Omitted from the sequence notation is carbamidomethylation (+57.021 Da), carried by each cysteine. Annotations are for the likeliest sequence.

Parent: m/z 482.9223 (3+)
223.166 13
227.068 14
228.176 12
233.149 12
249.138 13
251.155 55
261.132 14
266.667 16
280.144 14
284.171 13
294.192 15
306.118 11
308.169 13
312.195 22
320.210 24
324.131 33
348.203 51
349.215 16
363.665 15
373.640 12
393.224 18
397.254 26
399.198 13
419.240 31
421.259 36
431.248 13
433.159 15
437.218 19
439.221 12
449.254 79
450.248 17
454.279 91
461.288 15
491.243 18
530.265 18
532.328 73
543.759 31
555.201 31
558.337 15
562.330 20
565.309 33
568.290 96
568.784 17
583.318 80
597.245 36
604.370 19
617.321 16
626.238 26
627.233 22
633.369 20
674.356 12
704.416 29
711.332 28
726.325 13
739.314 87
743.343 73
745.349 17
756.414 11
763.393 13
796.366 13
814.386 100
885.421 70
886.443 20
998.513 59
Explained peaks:
397.254: y3 +HLK
454.279: y4 +G
583.318: y5 +E
743.343: y6 +C
814.386: y7 +A
885.421: y8 +A
998.513: y9 +I
568.290: y10^2+ +H
312.195: b3 +TPL
449.254: b4 +H
562.330: b5 +I
633.369: b6 +A
704.416: b7 +A
565.309: y5-H2O
726.325: y6-NH3
363.665: y6-NH3^2+
796.366: y7-H2O
491.243: y9-NH3^2+
431.248: b4-H2O
306.118: int EGH-H2O
308.169: int GHL
324.131: int EGH
348.203: int PLH
393.224: int HIAA
461.288: int PLHI
Sequences that fit:
#1 TPLHIAACEGHLK (confidence 0.99)
Mass error: +0.1 ppm
Share of listed intensity explained: 54%
Backbone bonds with an ion: 8 of 12
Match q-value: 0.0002
Measured neutral mass: 1445.745 Da
Order not fixed by the main ion series: T1-L3, H11-K13

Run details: Experimental condition: extract: PBS wash with protease inhibitors. Proteolysis was carried out with trypsin. Mass spectrometer used: timsTOF Pro.